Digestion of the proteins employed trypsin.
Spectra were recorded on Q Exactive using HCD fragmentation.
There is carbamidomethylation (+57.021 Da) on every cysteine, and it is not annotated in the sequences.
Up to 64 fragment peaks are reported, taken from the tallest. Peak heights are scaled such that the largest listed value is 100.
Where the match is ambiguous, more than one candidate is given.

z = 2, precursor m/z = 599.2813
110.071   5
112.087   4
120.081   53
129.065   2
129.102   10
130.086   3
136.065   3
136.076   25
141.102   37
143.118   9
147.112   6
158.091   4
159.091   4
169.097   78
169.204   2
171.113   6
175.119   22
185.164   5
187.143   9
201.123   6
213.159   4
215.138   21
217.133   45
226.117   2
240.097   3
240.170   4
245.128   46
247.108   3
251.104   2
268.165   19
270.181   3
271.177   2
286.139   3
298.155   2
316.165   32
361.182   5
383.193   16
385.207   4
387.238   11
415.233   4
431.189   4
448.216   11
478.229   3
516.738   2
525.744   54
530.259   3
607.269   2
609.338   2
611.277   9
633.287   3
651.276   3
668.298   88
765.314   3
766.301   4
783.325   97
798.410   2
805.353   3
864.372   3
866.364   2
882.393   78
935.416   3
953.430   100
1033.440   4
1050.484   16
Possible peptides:
1. FPAVDGYSGER | 99%
Mods: none | Chemical formula: C53H76N14O18 | Precursor error: +1.5 ppm | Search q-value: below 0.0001 | Order not fixed by the main ion series: G9-E10
Interpreted peaks:
112.087: immonium R-NH3
120.081: immonium F
136.076: immonium Y
141.102: PA-CO internal
143.118: AV-CO internal
158.091: y1-NH3
169.097: PA internal
171.113: AV internal
175.119: y1
217.133: a2
245.128: b2
251.104: YS internal
268.165: PAV internal
286.139: AVD internal
298.155: b3-H2O
316.165: b3
361.182: y3
383.193: PAVD internal
387.238: a4
415.233: b4
431.189: y4-NH3
448.216: y4
516.738: y10-H2O^2
525.744: y10^2
530.259: b5
611.277: y5
651.276: y6-NH3
668.298: y6
765.314: y7-H2O
766.301: y7-NH3
783.325: y7
882.393: y8
935.416: y9-H2O
953.430: y9
1050.484: y10